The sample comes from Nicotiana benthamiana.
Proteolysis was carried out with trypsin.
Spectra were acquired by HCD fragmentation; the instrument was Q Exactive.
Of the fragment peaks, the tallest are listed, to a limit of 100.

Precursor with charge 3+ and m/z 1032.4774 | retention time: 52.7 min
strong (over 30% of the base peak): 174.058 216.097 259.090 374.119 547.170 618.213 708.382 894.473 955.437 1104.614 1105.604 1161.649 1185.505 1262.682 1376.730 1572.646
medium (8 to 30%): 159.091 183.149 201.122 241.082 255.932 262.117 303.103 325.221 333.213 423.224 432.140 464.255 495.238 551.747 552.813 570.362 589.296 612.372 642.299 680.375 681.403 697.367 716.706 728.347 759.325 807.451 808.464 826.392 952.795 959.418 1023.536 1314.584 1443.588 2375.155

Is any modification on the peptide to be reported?
Yes, list acetylation on the N-terminus.

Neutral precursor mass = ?
Mass (neutral) 3094.410 Da, computed as (m/z − 1.00728) × 3.

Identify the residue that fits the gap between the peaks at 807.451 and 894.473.
Gap 87.022: serine (S), residue mass 87.032.

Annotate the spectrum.
333.21 (y3 +SVK); 464.26 (y4 +M); 708.38 (y6 +LM); 807.45 (y7 +V); 894.47 (y8 +S); 1104.61 (y10 +PL); 552.81 (y10++); 1161.65 (y11 +G); 1262.68 (y12 +T); 1376.73 (y13 +N); 174.06 (b1 +[Acetyl]-M); 303.10 (b2 +E); 432.14 (b3 +E); 547.17 (b4 +D); 618.21 (b5 +A); 1185.51 (b10); 1443.59 (b12 +EE); 1572.65 (b13 +E); 201.12 (internal LS); 216.10 (internal NT); 262.12 (internal FN); 325.22 (internal PVK); 374.12 (internal EED)

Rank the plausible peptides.
[Acetyl]-MEEDAPVKNEEEEFNTGPLSVLMMSVK
Match probability: 99%
Other candidates: -